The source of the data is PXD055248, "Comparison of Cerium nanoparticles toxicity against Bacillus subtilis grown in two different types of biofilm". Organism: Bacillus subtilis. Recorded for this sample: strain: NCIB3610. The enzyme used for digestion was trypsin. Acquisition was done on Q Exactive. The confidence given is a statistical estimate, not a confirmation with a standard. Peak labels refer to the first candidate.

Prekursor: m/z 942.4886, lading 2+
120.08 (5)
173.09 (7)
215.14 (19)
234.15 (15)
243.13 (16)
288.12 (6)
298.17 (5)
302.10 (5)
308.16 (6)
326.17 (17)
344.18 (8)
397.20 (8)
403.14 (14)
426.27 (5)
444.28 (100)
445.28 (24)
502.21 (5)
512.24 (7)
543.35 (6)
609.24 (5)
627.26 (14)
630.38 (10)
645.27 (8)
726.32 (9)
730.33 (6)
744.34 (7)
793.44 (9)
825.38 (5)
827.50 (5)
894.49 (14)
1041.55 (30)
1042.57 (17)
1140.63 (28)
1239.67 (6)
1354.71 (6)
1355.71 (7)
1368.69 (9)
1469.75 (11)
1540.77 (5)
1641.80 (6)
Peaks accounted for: y2 at 234.15 | y4 at 444.28 | y5 at 543.35 | y6 at 630.38 | y7 at 793.44 | y8 at 894.49 | y9 at 1041.55 | y10 at 1140.63 | y11 at 1239.67 | y12 at 1354.71 | y13 at 1469.75 | y14 at 1540.77 | y15 at 1641.80 | b2 at 243.13 | b3 at 344.18 | b6 at 645.27 | b7 at 744.34 | y4-18 at 426.27 | b3-18 at 326.17 | b4-18 at 397.20 | b5-18 at 512.24 | b6-18 at 627.26 | b7-18 at 726.32 | b8-18 at 825.38 | a2 at 215.14 | int(TA) at 173.09 | int(TAD) at 288.12 | int(PLS) at 298.17 | int(ADD) at 302.10 | int(TADD) at 403.14 | imm(F) at 120.08 | y12 isotope at 1355.71
Proposed sequence: ELTADDVVFTYSVPLSK
Posterior probability: 99%
PTMs: none
Precursor error: +3.3 ppm
Backbone bonds with an ion: 13 of 16
Organism: Bacillus subtilis
Residues the ladder does not order: E1-L2, P14-L15, S16-K17